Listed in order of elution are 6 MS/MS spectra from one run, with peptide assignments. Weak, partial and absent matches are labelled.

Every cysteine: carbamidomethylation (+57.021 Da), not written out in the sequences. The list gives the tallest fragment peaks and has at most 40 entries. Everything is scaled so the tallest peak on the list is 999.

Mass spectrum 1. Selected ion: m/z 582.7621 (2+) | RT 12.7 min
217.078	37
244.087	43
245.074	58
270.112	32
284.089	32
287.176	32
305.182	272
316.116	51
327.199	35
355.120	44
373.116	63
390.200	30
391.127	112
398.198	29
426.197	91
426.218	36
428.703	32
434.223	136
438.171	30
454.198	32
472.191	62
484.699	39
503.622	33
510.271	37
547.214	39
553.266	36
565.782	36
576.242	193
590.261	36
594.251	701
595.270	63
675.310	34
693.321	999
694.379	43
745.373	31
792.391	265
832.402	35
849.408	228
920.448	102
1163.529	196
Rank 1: EDAGVVCETGK - confident
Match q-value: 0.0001
Peaks accounted for:
* 693.321 = y6+
* 594.251 = y5+
* 305.182 = y3+
* 792.391 = y7+
* 849.408 = y8+
* 576.242 = y5-H2O+
* 434.223 = y4+
* 391.127 = internal-CET
* 920.448 = y9+
* 373.116 = internal-CET-H2O
* 245.074 = b2+
* 316.116 = b3+
* 355.120 = b4-H2O+
* 217.078 = a2+
* 553.266 = b6-H2O+
* 327.199 = internal-AGVV
* 675.310 = y6-H2O+
* 454.198 = b5-H2O+
* 287.176 = y3-H2O+

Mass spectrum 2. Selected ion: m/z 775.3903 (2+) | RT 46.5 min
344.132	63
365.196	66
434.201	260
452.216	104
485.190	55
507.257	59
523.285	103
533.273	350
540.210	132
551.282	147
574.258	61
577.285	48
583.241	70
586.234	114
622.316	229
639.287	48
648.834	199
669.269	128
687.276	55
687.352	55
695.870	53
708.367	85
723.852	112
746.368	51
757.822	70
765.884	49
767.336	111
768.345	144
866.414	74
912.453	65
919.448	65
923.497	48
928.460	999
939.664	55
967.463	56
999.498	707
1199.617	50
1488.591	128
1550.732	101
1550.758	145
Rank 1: (-17.03)-QAAPTVAPSGLGGGGGNR - fairly confident
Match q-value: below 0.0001
Peaks accounted for:
* 928.460 = y11+
* 999.498 = y12+
* 533.273 = b6-H2O+
* 434.201 = b5-H2O+
* 622.316 = b7+
* 648.834 = y15++
* 551.282 = b6+
* 452.216 = b5+
* 523.285 = a6+
* 574.258 = y7+
* 687.352 = y8+
* 1199.617 = y14+

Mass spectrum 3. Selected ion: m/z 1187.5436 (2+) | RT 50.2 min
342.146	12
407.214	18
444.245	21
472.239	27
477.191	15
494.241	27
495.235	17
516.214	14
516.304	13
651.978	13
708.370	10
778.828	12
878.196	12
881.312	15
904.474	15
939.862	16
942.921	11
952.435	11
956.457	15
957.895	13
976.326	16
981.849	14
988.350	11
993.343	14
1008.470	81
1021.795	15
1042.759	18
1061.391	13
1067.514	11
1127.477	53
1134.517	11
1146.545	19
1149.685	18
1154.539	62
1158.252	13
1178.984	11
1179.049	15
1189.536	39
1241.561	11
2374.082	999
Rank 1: TDAAIGSM(+15.99)ELQSSGSSQTISMTR - fairly confident
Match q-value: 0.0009
Peaks accounted for:
* 2374.082 = prec+
* 1008.470 = y19++
* 1154.539 = y11+
* 494.241 = y4+
* 472.239 = b5+
* 444.245 = a5+
* 407.214 = y3+
* 1179.049 = prec-NH3++
* 1241.561 = y12+
* 942.921 = y18-H2O++
* 1067.514 = y10+
* 708.370 = y6+

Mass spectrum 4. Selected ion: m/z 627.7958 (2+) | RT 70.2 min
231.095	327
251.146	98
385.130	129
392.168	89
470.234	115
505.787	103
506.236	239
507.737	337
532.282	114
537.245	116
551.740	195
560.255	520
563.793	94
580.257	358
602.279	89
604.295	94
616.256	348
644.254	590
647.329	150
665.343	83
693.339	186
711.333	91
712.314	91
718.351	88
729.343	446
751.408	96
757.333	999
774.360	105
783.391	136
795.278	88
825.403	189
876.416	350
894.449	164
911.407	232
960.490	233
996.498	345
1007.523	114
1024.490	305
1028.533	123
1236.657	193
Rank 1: M(+15.99)MLDHLPGLPD - tentative; or MM(+15.99)LDHLPGLPD - tentative
Localization is not certain.
Peaks accounted for (top candidate):
* 757.333 = b6+
* 644.254 = b5+
* 729.343 = a6+
* 616.256 = a5+
* 996.498 = a9+
* 231.095 = y2+
* 1024.490 = b9+
* 960.490 = b9-CH4SO+
* 911.407 = b8+
* 693.339 = b6-CH4SO+
* 392.168 = b3+

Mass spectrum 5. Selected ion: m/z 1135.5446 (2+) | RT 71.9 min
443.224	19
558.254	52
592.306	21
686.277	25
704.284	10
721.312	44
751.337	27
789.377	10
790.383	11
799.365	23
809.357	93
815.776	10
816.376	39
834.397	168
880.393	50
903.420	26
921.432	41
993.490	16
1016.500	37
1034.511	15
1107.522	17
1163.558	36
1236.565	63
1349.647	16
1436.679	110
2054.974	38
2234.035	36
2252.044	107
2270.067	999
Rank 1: TNQVDYISIENLAGCSSSVGR - confident
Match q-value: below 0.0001
Peaks accounted for:
* 2270.067 = prec+
* 834.397 = b7+
* 1436.679 = y14+
* 809.357 = y8+
* 1236.565 = y12+
* 558.254 = b5+
* 880.393 = y9+
* 721.312 = b6+
* 921.432 = b8+
* 2054.974 = y19+
* 1016.500 = b9-H2O+
* 1163.558 = b10+
* 903.420 = b8-H2O+
* 592.306 = y6+
* 443.224 = b4+
* 1107.522 = y11+
* 1349.647 = y13+
* 1034.511 = b9+
* 704.284 = b6-NH3+

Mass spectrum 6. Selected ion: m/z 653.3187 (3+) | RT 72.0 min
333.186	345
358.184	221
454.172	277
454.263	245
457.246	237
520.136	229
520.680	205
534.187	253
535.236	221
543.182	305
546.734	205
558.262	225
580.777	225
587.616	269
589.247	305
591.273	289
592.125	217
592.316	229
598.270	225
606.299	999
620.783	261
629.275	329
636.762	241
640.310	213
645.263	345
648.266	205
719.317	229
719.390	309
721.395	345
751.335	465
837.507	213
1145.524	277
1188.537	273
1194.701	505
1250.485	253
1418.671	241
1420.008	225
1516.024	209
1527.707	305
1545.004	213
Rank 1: CPVPDVTENGGLLCLSAR - tentative
Peaks accounted for:
* 606.299 = y5+
* 751.335 = b7-H2O+
* 333.186 = y3+
* 719.390 = y6+

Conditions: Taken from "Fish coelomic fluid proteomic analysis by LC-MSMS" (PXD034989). The digest was prepared with trypsin. Data were collected on timsTOF Pro.